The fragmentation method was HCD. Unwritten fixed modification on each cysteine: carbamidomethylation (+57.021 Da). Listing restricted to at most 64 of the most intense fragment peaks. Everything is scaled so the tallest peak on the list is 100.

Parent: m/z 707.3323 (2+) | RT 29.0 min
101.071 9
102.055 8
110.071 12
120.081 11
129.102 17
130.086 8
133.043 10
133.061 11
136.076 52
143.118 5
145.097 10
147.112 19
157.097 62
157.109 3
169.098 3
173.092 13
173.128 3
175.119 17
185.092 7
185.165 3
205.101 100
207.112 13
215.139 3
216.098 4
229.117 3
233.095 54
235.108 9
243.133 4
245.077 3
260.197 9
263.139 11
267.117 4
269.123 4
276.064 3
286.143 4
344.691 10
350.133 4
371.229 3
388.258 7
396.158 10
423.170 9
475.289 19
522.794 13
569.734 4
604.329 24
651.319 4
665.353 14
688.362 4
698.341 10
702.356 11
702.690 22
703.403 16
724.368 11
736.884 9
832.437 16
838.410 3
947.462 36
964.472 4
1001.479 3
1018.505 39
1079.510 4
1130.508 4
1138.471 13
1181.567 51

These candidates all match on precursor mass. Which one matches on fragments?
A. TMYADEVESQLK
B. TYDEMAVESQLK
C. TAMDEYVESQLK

A, that is, TMYADEVESQLK.

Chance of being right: 99%
Ion assignments: immonium Q 101.07 | immonium E 102.06 | y1-H2O 129.10 | y1-NH3 130.09 | immonium Y 136.08 | y1 147.11 | a2 205.10 | internal-YA-CO 207.11 | internal-SQ 216.10 | internal-EV 229.12 | b2 233.10 | internal-YA 235.11 | internal-DE 245.08 | y2 260.20 | internal-YAD 350.13 | y3-NH3 371.23 | y3 388.26 | b3 396.16 | y4 475.29 | y5 604.33 | y6 703.40 | y7 832.44 | y8 947.46 | y9-NH3 1001.48 | y9 1018.51 | y10 1181.57